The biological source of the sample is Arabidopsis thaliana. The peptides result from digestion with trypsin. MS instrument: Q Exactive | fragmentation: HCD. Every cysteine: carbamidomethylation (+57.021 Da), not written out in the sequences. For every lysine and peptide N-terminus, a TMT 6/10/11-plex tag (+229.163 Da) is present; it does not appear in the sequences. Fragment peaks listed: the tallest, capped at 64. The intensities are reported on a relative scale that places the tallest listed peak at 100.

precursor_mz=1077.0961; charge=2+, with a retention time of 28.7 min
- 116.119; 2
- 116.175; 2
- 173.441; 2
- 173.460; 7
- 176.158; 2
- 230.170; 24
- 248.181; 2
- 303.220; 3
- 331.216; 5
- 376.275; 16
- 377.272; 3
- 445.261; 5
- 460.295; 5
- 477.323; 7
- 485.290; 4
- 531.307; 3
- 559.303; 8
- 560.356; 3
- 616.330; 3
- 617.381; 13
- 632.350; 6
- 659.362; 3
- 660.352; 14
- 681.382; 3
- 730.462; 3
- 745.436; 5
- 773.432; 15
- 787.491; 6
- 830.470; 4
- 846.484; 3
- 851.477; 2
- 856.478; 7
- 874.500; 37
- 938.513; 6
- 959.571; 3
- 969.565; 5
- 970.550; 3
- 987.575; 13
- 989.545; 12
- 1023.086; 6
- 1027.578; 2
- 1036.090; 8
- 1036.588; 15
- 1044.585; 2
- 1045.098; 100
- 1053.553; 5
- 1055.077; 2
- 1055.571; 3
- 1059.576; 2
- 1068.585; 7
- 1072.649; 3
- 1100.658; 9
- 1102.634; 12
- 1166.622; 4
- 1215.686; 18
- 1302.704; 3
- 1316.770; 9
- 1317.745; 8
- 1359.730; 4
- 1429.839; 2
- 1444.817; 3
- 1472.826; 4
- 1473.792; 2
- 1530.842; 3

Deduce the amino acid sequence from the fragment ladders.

Precursor neutral mass is 2152.178 Da (m/z 1077.0961, charge state 2+).

y ladder, starting at 19.018 for water plus a proton, read from the C-terminus:
y1 376.275: +357.257 = K(+229.16)
y2 477.323: +101.048 = T
y4 681.382: +204.059 = possibly G + M(+15.99)
y6 851.477: +170.095 = possibly A + V, or G + L/I
y7 938.513: +87.036 = S
y8 1053.553: +115.040 = D
y9 1166.622: +113.069 = L/I
Delta mass, final y ion to intact peptide (MH+): 986.56 = an unread stretch

From a start of one proton (1.007), the b ions read from the N-terminal end:
b1 331.216: +330.209 = T with the terminal +229.16
b2 445.261: +114.045 = N
b3 559.303: +114.042 = N
b4 660.352: +101.049 = T
b5 773.432: +113.080 = L/I
b7 987.575: +214.143 = possibly L/I + T
b8 1100.658: +113.083 = L/I
b9 1215.686: +115.028 = D
b10 1302.704: +87.018 = S
b11 1359.730: +57.026 = G
b12 1472.826: +113.096 = L/I

The steps fix TNNTL[214.143]LDSGL[204.059]TK, where a mass stands for residues that they leave open. I and L are not distinguished.

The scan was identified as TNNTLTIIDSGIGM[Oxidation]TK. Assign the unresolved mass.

TI accounts for the 214.143 gap (calc. 214.132).
GM[Oxidation] accounts for the 204.059 gap (calc. 204.057).
Peptide mass: 2152.182 Da (calculated).

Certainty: firm
Fragment annotation: whole tag = 230.170, a1 = 303.220, b1 = 331.216, y1 = 376.275, b2 = 445.261, y2-NH3 = 460.295, y2 = 477.323, a3 = 531.307, b3 = 559.303, y3-CH4SO = 560.356, y4-CH4SO = 617.381, b4 = 660.352, y4 = 681.382, y5-CH4SO = 730.462, a5 = 745.436, b5 = 773.432, y6-CH4SO = 787.491, a6 = 846.484, y6 = 851.477, b6-H2O = 856.478, b6 = 874.500, y7 = 938.513, a7 = 959.571, b7-H2O = 969.565, b7-NH3 = 970.550, b7 = 987.575, y8-CH4SO = 989.545, precursor-CH4SO 2+ = 1045.098, y8 = 1053.553, precursor-NH3 2+ = 1068.585, a8 = 1072.649, b8 = 1100.658, y9-CH4SO = 1102.634, y9 = 1166.622, b9 = 1215.686, b10 = 1302.704, y11-CH4SO = 1316.770, b11 = 1359.730, y12-CH4SO = 1429.839, a12 = 1444.817, b12 = 1472.826